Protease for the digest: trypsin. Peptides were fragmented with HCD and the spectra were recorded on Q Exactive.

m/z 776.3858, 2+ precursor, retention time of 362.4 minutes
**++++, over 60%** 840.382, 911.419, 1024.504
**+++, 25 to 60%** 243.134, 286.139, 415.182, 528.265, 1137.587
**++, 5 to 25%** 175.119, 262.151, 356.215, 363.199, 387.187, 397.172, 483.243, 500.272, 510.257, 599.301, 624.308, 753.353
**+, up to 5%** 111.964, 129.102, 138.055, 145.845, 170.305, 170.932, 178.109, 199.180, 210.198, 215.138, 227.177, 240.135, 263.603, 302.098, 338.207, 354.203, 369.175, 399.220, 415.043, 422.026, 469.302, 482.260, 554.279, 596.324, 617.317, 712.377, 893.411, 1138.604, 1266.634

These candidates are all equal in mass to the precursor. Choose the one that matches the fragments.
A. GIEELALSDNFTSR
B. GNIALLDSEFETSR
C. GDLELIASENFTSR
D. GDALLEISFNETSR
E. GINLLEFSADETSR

Candidate C, GDLELIASENFTSR.

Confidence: 0.99
Fragment ions: {"175.119": "y1", "262.151": "y2", "363.199": "y3", "624.308": "y5", "753.353": "y6", "840.382": "y7", "911.419": "y8", "1024.504": "y9", "1137.587": "y10", "1266.634": "y11", "286.139": "b3", "415.182": "b4", "528.265": "b5", "893.411": "y8-H2O", "397.172": "b4-H2O", "387.187": "a4", "500.272": "a5", "199.180": "int. LI-CO", "215.138": "int. LE-CO", "227.177": "int. LI", "243.134": "int. LE", "338.207": "int. LEL-H2O", "356.215": "int. LEL", "469.302": "int. LELI"}